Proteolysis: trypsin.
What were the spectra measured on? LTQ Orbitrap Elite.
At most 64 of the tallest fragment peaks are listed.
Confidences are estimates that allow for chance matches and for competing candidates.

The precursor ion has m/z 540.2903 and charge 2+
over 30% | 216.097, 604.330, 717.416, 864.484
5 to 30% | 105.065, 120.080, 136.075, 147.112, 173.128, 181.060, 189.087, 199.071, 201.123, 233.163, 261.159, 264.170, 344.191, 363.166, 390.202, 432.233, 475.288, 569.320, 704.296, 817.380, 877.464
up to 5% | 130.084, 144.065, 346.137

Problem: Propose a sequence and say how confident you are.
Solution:
* SQFIELQSK (99%)

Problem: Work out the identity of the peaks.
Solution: 864.484 is y7, 216.097 is b2, 717.416 is y6, 604.330 is y5, 233.163 is int. FI-28, 363.166 is b3, 475.288 is y4, 261.159 is int. FI, 147.112 is y1, 199.071 is b2-17, 390.202 is int. FIE, 120.080 is immonium F, 344.191 is y3-18, 346.137 is b3-17